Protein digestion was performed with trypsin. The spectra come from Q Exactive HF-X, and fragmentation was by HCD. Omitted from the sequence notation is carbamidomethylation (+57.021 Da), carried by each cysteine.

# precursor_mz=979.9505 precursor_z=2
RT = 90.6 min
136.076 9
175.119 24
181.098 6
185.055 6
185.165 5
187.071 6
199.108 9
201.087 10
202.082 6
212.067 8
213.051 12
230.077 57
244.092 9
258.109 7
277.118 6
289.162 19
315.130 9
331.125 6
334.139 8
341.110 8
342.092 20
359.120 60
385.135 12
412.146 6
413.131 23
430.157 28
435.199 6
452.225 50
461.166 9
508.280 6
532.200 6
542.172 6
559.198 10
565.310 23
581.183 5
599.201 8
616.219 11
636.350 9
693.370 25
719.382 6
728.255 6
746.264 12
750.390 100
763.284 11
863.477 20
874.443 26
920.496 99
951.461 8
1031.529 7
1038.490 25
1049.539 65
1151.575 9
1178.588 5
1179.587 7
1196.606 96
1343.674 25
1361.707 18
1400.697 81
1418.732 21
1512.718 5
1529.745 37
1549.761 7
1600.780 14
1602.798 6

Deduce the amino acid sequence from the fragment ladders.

The precursor at m/z 979.9505 with charge 2+ has a neutral mass of 1957.886 Da.

y fragments, read from the C-terminus, starting with one water and one proton (19.018):
y1 175.119: +156.101 = R
y2 289.162: +114.043 = N
y3 452.225: +163.063 = Y
y4 565.310: +113.085 = L/I
y5 636.350: +71.040 = A
y6 693.370: +57.020 = G
y7 750.390: +57.020 = G
y8 863.477: +113.087 = L/I
y9 920.496: +57.019 = G
y10 1049.539: +129.043 = E
y11 1196.606: +147.067 = F
y12 1343.674: +147.068 = F
y13 1400.697: +57.023 = G
y14 1529.745: +129.048 = E
y15 1600.780: +71.035 = A
The whole peptide (MH+) lies 358.11 above the last y ion, matching a gap that this step does not resolve

Reading from the N-terminal end, the b series starts at a proton (1.007):
b2 230.077: +229.070 = possibly D + N (order not shown)
b3 359.120: +129.043 = E
b4 430.157: +71.037 = A
b5 559.198: +129.041 = E
b6 616.219: +57.021 = G
b7 763.284: +147.065 = F

Partial sequence: [229.070 Da]EAEGFFEGLGGALYNR. Any L could be I.

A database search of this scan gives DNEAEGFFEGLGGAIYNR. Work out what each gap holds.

Gap 229.070 -> DN (229.070)
Whole peptide: calculated 1957.881 Da, measured 1957.886.

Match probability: 0.99
Marked peaks: 136.076: imm(Y); 175.119: y1+; 187.071: EG internal; 201.087: EA internal; 202.082: a2+; 212.067: b2-H2O+; 213.051: b2-NH3+; 230.077: b2+; 244.092: NE internal; 258.109: AEG internal; 277.118: FE internal; 289.162: y2+; 315.130: NEA internal; 331.125: a3+; 334.139: EGF internal; 341.110: b3-H2O+; 342.092: b3-NH3+; 359.120: b3+; 412.146: b4-H2O+; 413.131: b4-NH3+; 430.157: b4+; 435.199: y3-NH3+; 452.225: y3+; 542.172: b5-NH3+; 559.198: b5+; 565.310: y4+; 599.201: b6-NH3+; 616.219: b6+; 636.350: y5+; 693.370: y6+; 746.264: b7-NH3+; 750.390: y7+; 763.284: b7+; 863.477: y8+; 920.496: y9+; 1031.529: y10-H2O+; 1049.539: y10+; 1178.588: y11-H2O+; 1179.587: y11-NH3+; 1196.606: y11+; 1343.674: y12+; 1400.697: y13+; 1512.718: y14-NH3+; 1529.745: y14+; 1600.780: y15+